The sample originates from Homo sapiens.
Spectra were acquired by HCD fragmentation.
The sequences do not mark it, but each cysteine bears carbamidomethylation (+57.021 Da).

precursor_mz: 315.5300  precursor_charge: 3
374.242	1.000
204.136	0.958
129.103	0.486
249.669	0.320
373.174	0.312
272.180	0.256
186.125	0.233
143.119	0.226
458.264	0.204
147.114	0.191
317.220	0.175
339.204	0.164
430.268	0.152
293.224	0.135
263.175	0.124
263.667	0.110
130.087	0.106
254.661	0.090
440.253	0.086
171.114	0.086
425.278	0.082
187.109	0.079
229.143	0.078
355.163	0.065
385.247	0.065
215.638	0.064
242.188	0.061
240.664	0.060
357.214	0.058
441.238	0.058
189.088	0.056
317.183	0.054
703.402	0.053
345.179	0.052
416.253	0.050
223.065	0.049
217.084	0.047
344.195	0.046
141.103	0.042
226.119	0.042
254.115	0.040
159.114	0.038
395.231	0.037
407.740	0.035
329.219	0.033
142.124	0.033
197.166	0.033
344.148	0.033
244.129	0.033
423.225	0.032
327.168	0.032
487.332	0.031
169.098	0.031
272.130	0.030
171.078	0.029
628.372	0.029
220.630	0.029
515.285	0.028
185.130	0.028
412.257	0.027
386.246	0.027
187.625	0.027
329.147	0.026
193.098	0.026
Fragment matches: y1-H2O at 129.10, y1-NH3 at 130.09, int(LG-CO) at 143.12, y1 at 147.11, y3++ at 159.11, int(LG) at 171.11, y2-H2O at 186.13, y2-NH3 at 187.11, y4++ at 187.63, int(DT-CO) at 189.09, y2 at 204.14, int(DT) at 217.08, b4-H2O++ at 220.63, b2 at 242.19, int(KD) at 244.13, y3 at 317.22, int(KDT-H2O) at 327.17, a3 at 329.22, b3-H2O at 339.20, int(KDT) at 345.18, b3 at 357.21, y4 at 374.24, int(TLGL) at 385.25, y8-NH3++ at 407.74, y8++ at 416.25, a4 at 430.27, b4-H2O at 440.25, b4-NH3 at 441.24, b4 at 458.26, y5 at 487.33, b6 at 628.37, y7 at 703.40
Likeliest peptide: LKDTLGLGK
Posterior probability: 0.45
Alternative assignments: LKDTLGIGK (0.45)